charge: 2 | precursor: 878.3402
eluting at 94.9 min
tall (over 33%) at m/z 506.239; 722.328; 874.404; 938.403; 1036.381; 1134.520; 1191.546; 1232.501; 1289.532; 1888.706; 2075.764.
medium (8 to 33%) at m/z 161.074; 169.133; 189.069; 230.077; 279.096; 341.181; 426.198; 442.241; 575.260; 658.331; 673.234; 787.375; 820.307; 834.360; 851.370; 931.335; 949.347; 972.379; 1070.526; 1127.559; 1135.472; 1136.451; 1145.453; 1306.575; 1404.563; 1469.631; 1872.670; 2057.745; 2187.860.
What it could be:
1. GMYDGPVSEFS(+79.97)PM(+15.99)SR | very high, 98%
PTMs: phosphorylation on S11 and oxidation on M13
Chemical formula: C71H107N18O28PS2
Precursor error: -1.3 ppm
Share of listed intensity explained: 69%
Backbone bonds with an ion: 9 of 14
Observed mass: 1754.666 Da
Order taken from the database: G1-M2, P6-V7, P12-R15
Marked peaks:
161.074	a2+
189.069	b2+
279.096	int YD
341.181	int GPVS
442.241	y4-CH4SO+
506.239	y4+
575.260	y5-H3PO4+
673.234	y5+
722.328	y6-H3PO4+
820.307	y6+
851.370	y7-H3PO4+
931.335	y7-H2O+
938.403	y8-H3PO4+
949.347	y7+
972.379	y8-CH4SO+
1036.381	y8+
1134.520	y10-H3PO4+
1191.546	y11-H3PO4+
1232.501	y10+
1289.532	y11+
1306.575	y12-H3PO4+
1404.563	y12+
1469.631	y13-H3PO4+

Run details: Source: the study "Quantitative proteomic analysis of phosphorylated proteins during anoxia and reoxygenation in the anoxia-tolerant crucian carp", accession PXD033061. The sample is from Carassius carassius. Proteins were digested with trypsin. Spectra were acquired on Q Exactive.